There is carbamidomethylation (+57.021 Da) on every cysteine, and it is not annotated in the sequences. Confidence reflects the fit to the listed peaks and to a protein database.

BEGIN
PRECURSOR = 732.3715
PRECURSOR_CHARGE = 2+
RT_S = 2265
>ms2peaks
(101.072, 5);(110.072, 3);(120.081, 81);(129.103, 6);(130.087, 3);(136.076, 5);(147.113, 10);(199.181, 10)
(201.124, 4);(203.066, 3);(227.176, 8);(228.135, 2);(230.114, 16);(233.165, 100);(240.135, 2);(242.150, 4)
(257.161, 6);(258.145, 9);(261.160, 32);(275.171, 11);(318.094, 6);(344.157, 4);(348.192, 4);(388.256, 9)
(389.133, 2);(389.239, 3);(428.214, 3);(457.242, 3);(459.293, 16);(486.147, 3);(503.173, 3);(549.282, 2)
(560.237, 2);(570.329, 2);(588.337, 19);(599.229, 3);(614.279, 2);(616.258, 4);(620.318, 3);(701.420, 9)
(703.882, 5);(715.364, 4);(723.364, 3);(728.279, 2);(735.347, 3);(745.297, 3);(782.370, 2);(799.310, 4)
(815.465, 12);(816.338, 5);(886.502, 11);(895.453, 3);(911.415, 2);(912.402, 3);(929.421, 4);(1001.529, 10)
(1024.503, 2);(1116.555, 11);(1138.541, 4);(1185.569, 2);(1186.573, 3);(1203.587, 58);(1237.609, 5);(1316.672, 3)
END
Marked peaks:
101.072	immonium Q
120.081	immonium F
129.103	y1-H2O
130.087	y1-NH3
147.113	y1
201.124	internal-LS
203.066	internal-SD
228.135	internal-NI
233.165	a2
242.150	internal-IQ
257.161	y2-H2O
258.145	y2-NH3
261.160	b2
275.171	y2
318.094	internal-SDD
348.192	b3
388.256	y3
389.133	internal-SDDA
428.214	internal-ANIE
459.293	y4
560.237	b5-H2O
570.329	y5-H2O
588.337	y5
701.420	y6
723.364	precursor-H2O++
815.465	y7
886.502	y8
1001.529	y9
1116.555	y10
1185.569	y11-H2O
1186.573	y11-H2O M+1
1203.587	y11
1316.672	y12
Candidate peptides:
1. FLSDDANIEAIQK (prob. 0.99)
Elemental formula: C64H102N16O23; Calculated monoisotopic mass: 1462.7304 Da; Cleavages seen: 12 of 12; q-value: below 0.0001; Protein match: Phosphoheptose isomerase (gmhA, Q7N7F7); Residues: 20-32; Precursor neutral mass: 1462.728 Da; Order not shown by the fragments: none
Probable co-eluting peptide: IIVNELQQYSEK, 2+, precursor 732.39. Ions: b2 227.176, y6 782.370, y7 895.453, y8 1024.503, y9 1138.541, y10 1237.609

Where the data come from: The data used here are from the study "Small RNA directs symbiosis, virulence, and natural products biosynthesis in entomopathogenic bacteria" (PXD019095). Derived from Photorhabdus laumondii. The enzyme used for digestion was trypsin. The spectra were recorded on Q Exactive.